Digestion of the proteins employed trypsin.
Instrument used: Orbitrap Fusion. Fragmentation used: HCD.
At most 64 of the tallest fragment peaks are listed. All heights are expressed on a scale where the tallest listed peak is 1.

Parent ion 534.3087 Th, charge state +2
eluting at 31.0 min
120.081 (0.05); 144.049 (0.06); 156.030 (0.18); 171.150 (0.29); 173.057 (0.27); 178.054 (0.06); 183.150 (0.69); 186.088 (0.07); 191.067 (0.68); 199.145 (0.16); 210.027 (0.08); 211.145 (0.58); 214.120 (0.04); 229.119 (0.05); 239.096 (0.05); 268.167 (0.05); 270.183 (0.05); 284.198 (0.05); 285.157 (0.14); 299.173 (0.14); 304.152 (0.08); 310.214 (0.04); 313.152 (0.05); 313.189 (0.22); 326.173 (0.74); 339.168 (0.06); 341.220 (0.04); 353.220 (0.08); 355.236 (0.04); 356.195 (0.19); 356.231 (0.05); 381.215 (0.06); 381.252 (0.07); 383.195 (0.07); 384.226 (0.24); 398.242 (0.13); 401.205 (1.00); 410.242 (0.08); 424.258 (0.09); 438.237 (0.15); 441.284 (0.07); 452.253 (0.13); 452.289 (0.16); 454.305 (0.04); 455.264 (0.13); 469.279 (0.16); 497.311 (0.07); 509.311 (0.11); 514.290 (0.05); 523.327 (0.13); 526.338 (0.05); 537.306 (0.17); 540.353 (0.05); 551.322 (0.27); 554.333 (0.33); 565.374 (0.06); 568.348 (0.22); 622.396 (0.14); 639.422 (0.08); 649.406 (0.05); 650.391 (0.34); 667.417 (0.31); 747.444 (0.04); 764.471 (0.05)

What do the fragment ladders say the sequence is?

The 2+ precursor at m/z 534.3087 corresponds to a neutral mass of 1066.603 Da.

y-ion series, C-terminus onward, starting at 19.018 (water plus a proton):
y2 191.067: +172.049 = possibly D + G (order not shown)
y3 304.152: +113.085 = L/I
y4 401.205: +97.053 = P
y5 514.290: +113.085 = L/I
Mass difference, last y ion to MH+: 553.32 = an unread stretch

From a start of one proton (1.007), the b ions read from the N-terminal end:
b2 199.145: +198.138 = possibly V + V
b3 313.189: +114.044 = N
b4 384.226: +71.037 = A
b5 497.311: +113.085 = L/I
b6 554.333: +57.022 = G
b7 667.417: +113.084 = L/I
b8 764.471: +97.054 = P
From the end of the b ladder to the whole peptide (MH+, less water): 285.13 = possibly E + R, or V + W (order not shown)

Partial sequence: <198.138>NALGLPL<172.049>. Any L could be I.

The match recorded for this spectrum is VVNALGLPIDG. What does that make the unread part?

198.138: VV, 198.137 by calculation
172.049: DG, 172.048 by calculation
Calculated mass 1066.602 Da; observed 1066.603 Da.

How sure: almost certain
Labelled peaks:
* 401.205 = y4
* 326.173 = internal PID
* 183.150 = internal LP-CO
* 191.067 = y2
* 211.145 = internal LP
* 650.391 = b7-NH3
* 554.333 = b6
* 667.417 = b7
* 171.150 = a2
* 173.057 = y2-H2O
* 384.226 = b4
* 313.189 = b3
* 356.195 = internal NALG
* 537.306 = b6-NH3
* 199.145 = b2
* 285.157 = internal VNA
* 299.173 = internal NAL
* 398.242 = internal VNAL
* 639.422 = a7
* 304.152 = y3
* 186.088 = internal NA
* 381.252 = internal LGLP
* 383.195 = y4-H2O
* 497.311 = b5
* 356.231 = a4
* 268.167 = internal GLP
* 284.198 = internal LGL
* 764.471 = b8
* 526.338 = a6
* 229.119 = internal ID
* 514.290 = y5
* 649.406 = b7-H2O
* 355.236 = internal ALGL
* 214.120 = internal VN
* 747.444 = b8-NH3